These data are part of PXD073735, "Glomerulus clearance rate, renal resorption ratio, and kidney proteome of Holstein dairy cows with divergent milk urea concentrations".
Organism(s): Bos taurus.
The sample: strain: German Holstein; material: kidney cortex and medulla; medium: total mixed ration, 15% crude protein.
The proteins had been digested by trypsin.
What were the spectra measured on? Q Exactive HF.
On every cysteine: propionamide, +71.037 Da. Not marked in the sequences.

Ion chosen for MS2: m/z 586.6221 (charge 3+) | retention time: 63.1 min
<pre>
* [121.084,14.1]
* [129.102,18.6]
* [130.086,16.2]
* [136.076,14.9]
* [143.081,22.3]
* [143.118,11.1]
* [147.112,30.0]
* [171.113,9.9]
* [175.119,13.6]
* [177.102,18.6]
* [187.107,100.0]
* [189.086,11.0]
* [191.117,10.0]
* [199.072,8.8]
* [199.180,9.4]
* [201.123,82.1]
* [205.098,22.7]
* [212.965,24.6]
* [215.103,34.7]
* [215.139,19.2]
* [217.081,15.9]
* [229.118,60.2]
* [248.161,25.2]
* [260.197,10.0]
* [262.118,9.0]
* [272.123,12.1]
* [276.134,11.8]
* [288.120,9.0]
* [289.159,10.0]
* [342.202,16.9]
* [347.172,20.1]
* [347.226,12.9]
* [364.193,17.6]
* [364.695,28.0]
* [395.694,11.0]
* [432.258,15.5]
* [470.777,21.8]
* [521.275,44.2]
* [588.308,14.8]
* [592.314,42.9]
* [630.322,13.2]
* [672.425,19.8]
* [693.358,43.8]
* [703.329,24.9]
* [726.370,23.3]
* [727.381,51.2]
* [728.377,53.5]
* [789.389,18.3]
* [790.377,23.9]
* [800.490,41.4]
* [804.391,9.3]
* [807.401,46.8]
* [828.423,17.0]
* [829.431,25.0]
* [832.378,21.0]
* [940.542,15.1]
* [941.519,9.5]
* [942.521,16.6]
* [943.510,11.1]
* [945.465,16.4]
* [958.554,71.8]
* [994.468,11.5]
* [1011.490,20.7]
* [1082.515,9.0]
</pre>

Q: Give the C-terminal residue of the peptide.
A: It is lysine (K).

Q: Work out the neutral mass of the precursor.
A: 1756.844 Da, where the mass equals 3 times (m/z − 1.00728).

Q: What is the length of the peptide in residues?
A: Length: 17 residues.

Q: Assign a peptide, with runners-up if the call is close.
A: AAFGLSEAGFNTACVTK, confident, 99%

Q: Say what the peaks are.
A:
129.10,y1-H2O
130.09,y1-NH3
143.08,b2
147.11,y1
248.16,y2
276.13,internal AFG
288.12,internal SEA
347.17,b4
347.23,y3
395.69,y7-NH3²⁺
521.28,y4
592.31,y5
693.36,y6
789.39,y7-H2O
790.38,y7-NH3
804.39,b9
807.40,y7
994.47,y9-NH3
1011.49,y9
1082.52,y10
Likely co-fragmented peptide: DILEDAIDNR, charge 2, m/z 587.29; its peaks: y1 175.12, b2 229.12, y2 289.16, b3 342.20, y5 588.31, y7 832.38, y8 945.47